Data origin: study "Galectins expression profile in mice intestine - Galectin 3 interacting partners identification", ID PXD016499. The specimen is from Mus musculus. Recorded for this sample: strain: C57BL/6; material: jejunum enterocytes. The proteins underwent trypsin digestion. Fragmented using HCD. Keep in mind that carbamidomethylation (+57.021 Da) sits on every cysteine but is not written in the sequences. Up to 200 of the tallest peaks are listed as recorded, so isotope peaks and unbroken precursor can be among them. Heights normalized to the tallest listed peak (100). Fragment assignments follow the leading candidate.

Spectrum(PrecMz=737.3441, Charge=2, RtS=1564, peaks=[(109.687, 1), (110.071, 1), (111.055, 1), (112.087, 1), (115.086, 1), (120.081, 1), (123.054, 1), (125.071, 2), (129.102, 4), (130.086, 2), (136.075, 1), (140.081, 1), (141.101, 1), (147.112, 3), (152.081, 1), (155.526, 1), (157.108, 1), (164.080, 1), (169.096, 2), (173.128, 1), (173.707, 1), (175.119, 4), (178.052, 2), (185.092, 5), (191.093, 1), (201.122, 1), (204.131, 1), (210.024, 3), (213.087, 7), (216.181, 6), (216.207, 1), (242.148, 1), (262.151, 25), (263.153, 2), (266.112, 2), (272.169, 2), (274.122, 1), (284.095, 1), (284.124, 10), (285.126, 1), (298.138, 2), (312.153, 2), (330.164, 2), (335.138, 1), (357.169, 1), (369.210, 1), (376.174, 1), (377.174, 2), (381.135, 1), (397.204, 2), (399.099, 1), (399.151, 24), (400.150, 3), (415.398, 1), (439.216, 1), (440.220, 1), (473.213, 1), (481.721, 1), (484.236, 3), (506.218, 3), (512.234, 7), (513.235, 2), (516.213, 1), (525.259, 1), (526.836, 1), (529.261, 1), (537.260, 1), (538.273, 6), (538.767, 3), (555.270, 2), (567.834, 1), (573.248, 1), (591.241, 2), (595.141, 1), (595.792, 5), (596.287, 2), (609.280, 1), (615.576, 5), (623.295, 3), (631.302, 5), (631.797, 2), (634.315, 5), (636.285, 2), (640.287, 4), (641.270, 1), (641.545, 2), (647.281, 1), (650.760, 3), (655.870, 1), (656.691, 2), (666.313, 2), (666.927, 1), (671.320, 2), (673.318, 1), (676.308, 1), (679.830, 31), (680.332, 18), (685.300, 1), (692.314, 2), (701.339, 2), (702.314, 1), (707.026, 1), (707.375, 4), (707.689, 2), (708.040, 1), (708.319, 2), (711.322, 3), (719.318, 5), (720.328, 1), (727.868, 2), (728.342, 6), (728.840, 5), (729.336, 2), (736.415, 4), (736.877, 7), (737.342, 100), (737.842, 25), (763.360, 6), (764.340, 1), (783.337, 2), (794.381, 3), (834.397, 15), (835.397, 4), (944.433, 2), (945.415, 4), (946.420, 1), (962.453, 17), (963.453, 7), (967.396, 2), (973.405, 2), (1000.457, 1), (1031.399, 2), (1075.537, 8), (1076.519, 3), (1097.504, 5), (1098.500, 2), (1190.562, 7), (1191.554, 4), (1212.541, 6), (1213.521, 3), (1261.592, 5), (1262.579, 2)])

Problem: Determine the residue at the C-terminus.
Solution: Arginine, i.e. R.

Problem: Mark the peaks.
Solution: y(1) +R (175.119) | y(2) +S (262.151) | y(3) +D (377.174) | y(4) +E (506.218) | y(5) +K (634.315) | y(6) +E (763.360) | y(7) +A (834.397) | y(8) +Q (962.453) | y(9) +I (1075.537) | y(9)^2+ (538.273) | y(10) +D (1190.562) | y(10)^2+ (595.792) | y(11) +A (1261.592) | y(11)^2+ (631.302) | y(12)^2+ +P (679.830) | b(2) +DP (213.087) | b(3) +A (284.124) | b(4) +D (399.151) | b(5) +I (512.234) | b(6) +Q (640.287) | b(7) +A (711.322) | b(10) +EKE (1097.504) | b(11) +D (1212.541) | y(1)-H2O (157.108) | y(8)-H2O (944.433) | y(8)-NH3 (945.415) | y(8)-NH3^2+ (473.213) | y(9)-H2O^2+ (529.261) | y(12)-NH3^2+ (671.320) | b(3)-H2O (266.112) | b(4)-H2O (381.135) | a(2) (185.092) | precursor-H2O^2+ (728.342) | precursor^2+ (737.342) | int(PA-CO) (141.101) | int(PA) (169.096) | int(IQ) (242.148) | Imm-R-NH3 (112.087) | y(2) 13C (263.153) | b(3) 13C (285.126) | b(4) 13C (400.150) | b(5) 13C (513.235) | y(12)^2+ 13C (680.332) | precursor-H2O^2+ 13C (728.840) | precursor-H2O^2+ 13C2 (729.336) | precursor^2+ 13C (737.842) | y(7) 13C (835.397) | y(8)-NH3 13C (946.420) | y(8) 13C (963.453) | b(10) 13C (1098.500)

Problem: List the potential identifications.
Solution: DPADIQAEKEDSR [99%]

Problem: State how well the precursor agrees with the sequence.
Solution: Taking 737.3444 as the calculated m/z, the error equals -0.5 ppm.

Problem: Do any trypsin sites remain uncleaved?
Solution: 1 left uncut: after K9.

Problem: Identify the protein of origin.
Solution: E3 ubiquitin-protein ligase TRIM31 (Trim31, Q8R0K2), residues 81 to 93.